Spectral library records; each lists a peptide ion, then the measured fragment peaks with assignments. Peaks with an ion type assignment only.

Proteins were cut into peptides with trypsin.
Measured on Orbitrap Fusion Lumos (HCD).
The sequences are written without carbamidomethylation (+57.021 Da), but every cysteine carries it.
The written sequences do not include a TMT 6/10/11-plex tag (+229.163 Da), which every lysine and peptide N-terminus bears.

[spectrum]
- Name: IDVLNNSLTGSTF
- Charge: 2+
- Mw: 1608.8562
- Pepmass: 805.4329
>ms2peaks
120.080 ... 12.0% Imm-F; 159.076 ... 5.7% int TG; 161.091 ... 3.5% int ST-CO; 166.086 ... 14.1% y1; 171.076 ... 9.6% int ST-H2O; 173.128 ... 2.1% int SL-CO; 184.071 ... 4.8% int NS-H2O; 189.086 ... 5.2% int ST; 201.122 ... 2.2% int SL; 202.081 ... 3.5% int NS;
215.138 ... 3.7% int LT; 228.097 ... 14.9% int TGS-H2O; 228.134 ... 4.2% int LN; 229.092 ... 5.1% int NN; 230.169 ... 15.9% intact tag; 246.107 ... 4.0% int TGS; 249.123 ... 11.5% y2-H2O; 267.133 ... 17.9% y2; 284.159 ... 2.5% int SLT-H2O; 298.114 ... 6.7% int NNS-H2O;
302.170 ... 3.2% int SLT; 315.258 ... 8.9% a1; 316.124 ... 2.1% int NNS; 336.154 ... 2.2% y3-H2O; 343.253 ... 12.3% b1; 441.251 ... 6.1% int VLNN; 458.280 ... 78.9% b2; 494.222 ... 2.5% y5-H2O; 529.353 ... 11.9% a3; 557.348 ... 100.0% b3;
642.437 ... 7.7% a4; 652.421 ... 2.6% b4-H2O; 670.432 ... 94.7% b4; 756.480 ... 9.9% a5; 784.475 ... 91.9% b5; 870.523 ... 11.0% a6; 881.490 ... 11.2% b6-NH3; 898.518 ... 52.4% b6; 957.555 ... 21.0% a7; 967.539 ... 48.5% b7-H2O;
985.550 ... 66.6% b7; 1070.639 ... 7.9% a8; 1080.626 ... 8.5% b8-H2O; 1081.614 ... 5.4% b8-NH3; 1082.603 ... 2.2% b8-NH3+i; 1098.634 ... 11.6% b8; 1171.685 ... 2.9% a9; 1182.658 ... 2.3% b9-NH3; 1199.681 ... 3.2% b9; 1256.704 ... 2.2% b10
Estimated probability: 99%

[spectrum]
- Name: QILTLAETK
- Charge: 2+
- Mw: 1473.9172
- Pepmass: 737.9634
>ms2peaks
230.169 ... 100.0% intact tag; 330.232 ... 19.1% a1; 358.228 ... 60.0% b1; 376.275 ... 22.6% y1; 443.316 ... 16.4% a2; 471.311 ... 24.0% b2; 477.322 ... 19.2% y2; 584.395 ... 28.6% b3; 606.366 ... 10.4% y3; 667.433 ... 8.6% b4-H2O;
677.401 ... 25.1% y4; 685.443 ... 32.8% b4; 780.518 ... 10.8% b5-H2O; 790.485 ... 20.3% y5; 798.527 ... 15.4% b5; 869.566 ... 10.0% b6; 891.530 ... 25.5% y6; 998.612 ... 11.0% b7; 1004.619 ... 21.7% y7; 1117.703 ... 10.7% y8
Estimated probability: 99%